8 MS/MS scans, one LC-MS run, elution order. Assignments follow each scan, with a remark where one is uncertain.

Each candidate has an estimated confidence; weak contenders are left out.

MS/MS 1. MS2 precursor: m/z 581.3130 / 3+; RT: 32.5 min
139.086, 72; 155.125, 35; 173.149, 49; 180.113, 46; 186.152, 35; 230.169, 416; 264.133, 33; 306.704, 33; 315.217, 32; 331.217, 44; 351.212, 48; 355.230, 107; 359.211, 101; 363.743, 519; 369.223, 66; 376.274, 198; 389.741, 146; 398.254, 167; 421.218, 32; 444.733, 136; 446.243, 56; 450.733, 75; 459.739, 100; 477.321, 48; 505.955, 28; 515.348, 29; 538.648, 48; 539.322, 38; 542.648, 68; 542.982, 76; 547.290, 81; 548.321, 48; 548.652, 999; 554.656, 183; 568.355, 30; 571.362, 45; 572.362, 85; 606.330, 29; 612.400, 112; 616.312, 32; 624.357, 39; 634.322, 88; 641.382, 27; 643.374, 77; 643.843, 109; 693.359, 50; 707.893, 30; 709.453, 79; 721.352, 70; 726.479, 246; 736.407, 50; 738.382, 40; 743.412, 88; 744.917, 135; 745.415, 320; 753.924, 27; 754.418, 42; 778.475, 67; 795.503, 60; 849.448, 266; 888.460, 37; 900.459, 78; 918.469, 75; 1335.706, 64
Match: [TMT6plex]-ETEFLS[Phospho]PPRK[TMT6plex]
Est. probability: 99%
Explained peaks:
230.169	tag ion
306.704	y3-NH3^2
315.217	y3^2
331.217	a1
351.212	PPR internal
355.230	y4-NH3^2
359.211	b1
363.743	y4^2
376.274	y1
398.254	y5-H3PO4^2
515.348	y2-NH3
548.652	precursor-H3PO4^3
612.400	y3-NH3
643.374	y9-H3PO4^2
709.453	y4-NH3
726.479	y4
795.503	y5-H3PO4
849.448	b5
918.469	b6-H3PO4

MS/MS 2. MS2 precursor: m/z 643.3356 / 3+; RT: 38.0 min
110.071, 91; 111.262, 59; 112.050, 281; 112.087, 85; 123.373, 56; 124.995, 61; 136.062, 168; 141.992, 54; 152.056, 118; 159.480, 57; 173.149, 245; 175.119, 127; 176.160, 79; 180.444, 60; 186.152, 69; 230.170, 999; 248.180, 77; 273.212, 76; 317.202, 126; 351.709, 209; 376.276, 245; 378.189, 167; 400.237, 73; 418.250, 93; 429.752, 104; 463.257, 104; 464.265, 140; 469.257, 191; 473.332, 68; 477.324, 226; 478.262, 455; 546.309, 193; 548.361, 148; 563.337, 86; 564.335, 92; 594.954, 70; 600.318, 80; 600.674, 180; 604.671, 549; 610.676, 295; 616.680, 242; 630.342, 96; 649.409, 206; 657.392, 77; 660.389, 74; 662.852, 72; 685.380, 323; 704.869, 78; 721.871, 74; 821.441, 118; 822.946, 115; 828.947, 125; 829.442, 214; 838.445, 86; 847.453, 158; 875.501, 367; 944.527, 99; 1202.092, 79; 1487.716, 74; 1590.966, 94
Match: [TMT6plex]-STQRPSS[Phospho]PETATK[TMT6plex]
Est. probability: 95%
Explained peaks:
112.087	immonium R-NH3
230.170	tag ion
317.202	b1
351.709	b4^2
376.276	y1
400.237	b5^2
418.250	b2
477.324	y2
478.262	b7-H3PO4^2
546.309	b3
548.361	y3
610.676	precursor-H3PO4^3
649.409	y4
685.380	b4-NH3
875.501	y6
944.527	y7-H3PO4

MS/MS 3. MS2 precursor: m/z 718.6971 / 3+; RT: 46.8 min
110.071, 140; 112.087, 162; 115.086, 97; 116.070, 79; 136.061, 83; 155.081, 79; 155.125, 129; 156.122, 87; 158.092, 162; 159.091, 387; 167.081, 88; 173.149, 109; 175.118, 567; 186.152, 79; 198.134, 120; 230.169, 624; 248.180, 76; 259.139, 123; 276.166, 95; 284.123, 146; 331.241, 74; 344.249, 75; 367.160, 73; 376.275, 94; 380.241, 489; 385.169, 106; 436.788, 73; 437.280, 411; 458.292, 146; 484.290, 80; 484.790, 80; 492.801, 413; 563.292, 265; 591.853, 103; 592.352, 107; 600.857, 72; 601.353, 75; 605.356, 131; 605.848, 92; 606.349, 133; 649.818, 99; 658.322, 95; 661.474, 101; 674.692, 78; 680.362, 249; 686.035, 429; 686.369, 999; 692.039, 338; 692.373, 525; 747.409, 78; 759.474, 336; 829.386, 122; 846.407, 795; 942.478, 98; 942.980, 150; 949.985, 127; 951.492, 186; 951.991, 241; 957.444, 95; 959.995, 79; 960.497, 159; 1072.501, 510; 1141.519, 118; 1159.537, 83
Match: [TMT6plex]-K[TMT6plex]GDRS[Phospho]PEPGQTWTR via the M+1 peak
Est. probability: 30%
Explained peaks:
112.087	immonium R-NH3
158.092	y1-NH3
159.091	immonium W
175.118	y1
230.169	tag ion
259.139	y2-NH3
276.166	y2
284.123	EPG internal
380.241	b3^2
458.292	b4^2
492.801	b5-H3PO4^2
563.292	y4
605.848	b7-H3PO4^2
606.349	b7-H3PO4^2 13C
759.474	b3
957.444	y8-NH3

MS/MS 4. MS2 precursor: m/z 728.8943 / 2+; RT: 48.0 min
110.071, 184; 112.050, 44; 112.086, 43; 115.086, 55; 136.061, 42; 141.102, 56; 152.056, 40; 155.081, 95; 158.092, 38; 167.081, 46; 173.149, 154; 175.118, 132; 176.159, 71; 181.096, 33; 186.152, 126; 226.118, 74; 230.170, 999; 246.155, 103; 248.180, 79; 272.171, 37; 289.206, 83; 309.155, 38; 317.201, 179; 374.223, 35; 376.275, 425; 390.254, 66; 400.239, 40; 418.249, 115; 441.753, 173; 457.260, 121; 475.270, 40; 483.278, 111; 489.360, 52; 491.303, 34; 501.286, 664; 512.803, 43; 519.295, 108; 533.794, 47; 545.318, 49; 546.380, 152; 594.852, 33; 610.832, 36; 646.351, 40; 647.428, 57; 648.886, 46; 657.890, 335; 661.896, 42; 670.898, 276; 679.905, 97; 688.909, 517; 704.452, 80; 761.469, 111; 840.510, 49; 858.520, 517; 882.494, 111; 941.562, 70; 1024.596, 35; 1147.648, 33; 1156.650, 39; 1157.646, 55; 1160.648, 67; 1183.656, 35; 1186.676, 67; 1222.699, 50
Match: [TMT6plex]-STT[Phospho]PGGTGIK[TMT6plex]
Est. probability: 99%
Explained peaks:
230.170	tag ion
289.206	a1
317.201	b1
376.275	y1
390.254	a2
400.239	b2-H2O
418.249	b2
489.360	y2
501.286	b3-H3PO4
546.380	y3
647.428	y4
679.905	precursor-H3PO4^2
704.452	y5
761.469	y6
840.510	y7-H2O
858.520	y7
941.562	y8-H3PO4

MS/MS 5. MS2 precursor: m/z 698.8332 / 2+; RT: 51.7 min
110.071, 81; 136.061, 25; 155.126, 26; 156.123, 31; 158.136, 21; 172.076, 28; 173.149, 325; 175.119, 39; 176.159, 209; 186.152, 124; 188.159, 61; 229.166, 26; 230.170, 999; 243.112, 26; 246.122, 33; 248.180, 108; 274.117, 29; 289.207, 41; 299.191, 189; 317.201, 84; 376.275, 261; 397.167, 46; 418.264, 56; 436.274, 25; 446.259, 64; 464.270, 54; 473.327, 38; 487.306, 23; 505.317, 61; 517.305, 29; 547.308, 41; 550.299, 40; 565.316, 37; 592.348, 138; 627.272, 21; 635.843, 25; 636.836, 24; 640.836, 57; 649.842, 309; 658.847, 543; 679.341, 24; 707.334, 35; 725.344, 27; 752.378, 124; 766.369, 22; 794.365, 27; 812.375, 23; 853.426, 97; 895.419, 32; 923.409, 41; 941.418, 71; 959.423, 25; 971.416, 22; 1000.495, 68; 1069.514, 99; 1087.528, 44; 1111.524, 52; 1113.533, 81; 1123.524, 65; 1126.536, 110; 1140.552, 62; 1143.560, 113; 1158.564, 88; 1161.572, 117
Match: [TMT6plex]-S[Phospho]FTC[Carbamidomethyl]SEK[TMT6plex]
Est. probability: 99%
Explained peaks:
230.170	tag ion
376.275	y1
397.167	b1
446.259	b2-H3PO4
487.306	y2-H2O
505.317	y2
547.308	b3-H3PO4
592.348	y3
627.272	b3-H2O
649.842	precursor-H3PO4^2
707.334	b4-H3PO4
752.378	y4
794.365	b5-H3PO4
853.426	y5
923.409	b6-H3PO4
1000.495	y6

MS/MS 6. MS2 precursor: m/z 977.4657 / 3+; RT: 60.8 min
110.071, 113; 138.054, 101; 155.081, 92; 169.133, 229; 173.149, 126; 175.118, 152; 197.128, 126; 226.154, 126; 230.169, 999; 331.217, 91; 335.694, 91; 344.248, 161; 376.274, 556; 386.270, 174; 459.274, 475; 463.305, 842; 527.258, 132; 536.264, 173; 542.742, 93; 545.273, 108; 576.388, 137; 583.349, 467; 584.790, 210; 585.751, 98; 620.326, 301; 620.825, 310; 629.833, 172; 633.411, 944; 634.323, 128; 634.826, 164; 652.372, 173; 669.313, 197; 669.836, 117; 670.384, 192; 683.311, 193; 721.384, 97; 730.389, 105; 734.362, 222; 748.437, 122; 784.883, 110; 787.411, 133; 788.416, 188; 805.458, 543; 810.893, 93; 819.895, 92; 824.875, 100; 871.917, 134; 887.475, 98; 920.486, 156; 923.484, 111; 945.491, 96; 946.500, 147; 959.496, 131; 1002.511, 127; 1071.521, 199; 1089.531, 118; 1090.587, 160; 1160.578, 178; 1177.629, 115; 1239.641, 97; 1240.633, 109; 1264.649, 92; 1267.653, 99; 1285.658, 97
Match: [TMT6plex]-RQSS[Phospho]PSC[Carbamidomethyl]GPVAETSSIGNGDGISK[TMT6plex] via the M+1 peak
Est. probability: 60%
Also possible: [TMT6plex]-RQS[Phospho]SPSC[Carbamidomethyl]GPVAETSSIGNGDGISK[TMT6plex] via the M+1 peak (prob. 35%); [TMT6plex]-RQSSPSC[Carbamidomethyl]GPVAET[Phospho]SSIGN[Deamidated]GDGISK[TMT6plex] (prob. 5%)
Explained peaks, taking the likeliest candidate:
155.081	GP internal
169.133	PV-CO internal
197.128	PV internal
230.169	tag ion
335.694	b4-H3PO4^2
376.274	y1
386.270	b1
463.305	y2
536.264	b8-H3PO4^2
576.388	y3
583.349	b3-H2O
584.790	b9-H3PO4^2
633.411	y4
634.323	b10-H3PO4^2
634.826	b10-H3PO4^2 13C
669.836	b11-H3PO4^2
670.384	b4-H3PO4
683.311	b10^2
734.362	b12-H3PO4^2
748.437	y5
784.883	b13-H3PO4^2
805.458	y6
824.875	b13-H2O^2
871.917	b15-H3PO4^2
959.496	y8-NH3
1071.521	b8-H3PO4

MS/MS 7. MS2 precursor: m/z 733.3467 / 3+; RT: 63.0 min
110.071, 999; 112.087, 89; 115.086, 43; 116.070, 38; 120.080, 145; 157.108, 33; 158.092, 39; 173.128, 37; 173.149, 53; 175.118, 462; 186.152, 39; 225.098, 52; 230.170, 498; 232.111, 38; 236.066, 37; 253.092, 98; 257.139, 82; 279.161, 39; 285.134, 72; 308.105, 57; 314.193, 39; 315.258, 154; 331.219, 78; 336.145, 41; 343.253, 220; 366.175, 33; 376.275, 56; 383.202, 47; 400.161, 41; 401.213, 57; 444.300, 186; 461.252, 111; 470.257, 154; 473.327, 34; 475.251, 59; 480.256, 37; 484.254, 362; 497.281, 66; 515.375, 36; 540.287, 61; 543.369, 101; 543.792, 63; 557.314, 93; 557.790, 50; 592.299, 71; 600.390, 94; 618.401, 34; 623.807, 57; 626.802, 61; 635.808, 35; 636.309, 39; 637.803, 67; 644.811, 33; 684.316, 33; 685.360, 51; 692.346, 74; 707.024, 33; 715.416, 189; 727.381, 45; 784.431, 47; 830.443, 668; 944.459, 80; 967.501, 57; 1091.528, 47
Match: [TMT6plex]-ITVGN[Deamidated]DHFC[Carbamidomethyl]VS[Phospho]TPERR
Est. probability: 90%
Explained peaks:
110.071	immonium H
112.087	immonium R-NH3
120.080	immonium F
157.108	y1-H2O
158.092	y1-NH3
175.118	y1
225.098	DH-CO internal
230.170	tag ion
253.092	DH internal
257.139	HF-CO internal
279.161	y4^2
285.134	HF internal
308.105	FC[Carbamidomethyl] internal
314.193	y2-NH3
315.258	a1
331.219	y2
343.253	b1
383.202	PER internal
400.161	DHF internal
444.300	b2
475.251	b7-H2O^2
484.254	b7^2
515.375	a3
540.287	y4-NH3
543.369	b3
557.314	y4
557.790	b8^2
600.390	b4
635.808	y10-H3PO4^2
636.309	y10-H3PO4^2 13C
637.803	b9^2
715.416	b5
727.381	y6-H3PO4
830.443	b6
967.501	b7

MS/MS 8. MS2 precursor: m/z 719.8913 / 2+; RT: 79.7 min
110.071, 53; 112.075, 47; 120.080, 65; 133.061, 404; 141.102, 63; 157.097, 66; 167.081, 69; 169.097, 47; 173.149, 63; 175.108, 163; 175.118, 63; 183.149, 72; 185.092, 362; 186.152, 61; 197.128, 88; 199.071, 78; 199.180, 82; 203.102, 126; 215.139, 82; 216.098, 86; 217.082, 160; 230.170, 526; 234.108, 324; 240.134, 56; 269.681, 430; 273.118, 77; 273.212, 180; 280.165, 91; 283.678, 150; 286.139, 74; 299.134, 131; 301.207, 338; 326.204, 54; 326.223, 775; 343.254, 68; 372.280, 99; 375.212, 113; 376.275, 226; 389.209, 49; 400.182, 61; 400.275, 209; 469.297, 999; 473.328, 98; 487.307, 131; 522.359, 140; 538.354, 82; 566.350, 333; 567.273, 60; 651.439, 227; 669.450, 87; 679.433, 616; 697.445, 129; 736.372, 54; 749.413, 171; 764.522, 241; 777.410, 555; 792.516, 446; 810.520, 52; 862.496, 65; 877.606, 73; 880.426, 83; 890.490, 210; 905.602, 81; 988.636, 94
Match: [TMT6plex]-AVS[Phospho]PLLLTTTN
Est. probability: 99%
Explained peaks:
133.061	y1
175.108	TT-CO internal
185.092	TT-H2O internal
197.128	LT-H2O internal
203.102	TT internal
215.139	LT internal
216.098	y2-H2O
217.082	y2-NH3
230.170	tag ion
234.108	y2
273.212	a1
301.207	b1
372.280	a2
400.275	b2
469.297	b3-H3PO4
566.350	b4-H3PO4
567.273	b3
679.433	b5-H3PO4
749.413	a5
777.410	b5
792.516	b6-H3PO4
862.496	a6
890.490	b6
905.602	b7-H3PO4

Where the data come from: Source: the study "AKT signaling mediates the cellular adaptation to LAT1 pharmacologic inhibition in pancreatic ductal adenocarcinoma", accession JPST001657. Biological source: Homo sapiens. Cell lysates digested, labelled with tandem mass tags, phosphopeptides enriched by immobilized metal affinity chromatography (stepwise elution fractions); LC-MS/MS on a Q Exactive with MS2-based TMT quantitation. The enzyme used for digestion was trypsin. Mass spectrometer used: Q Exactive.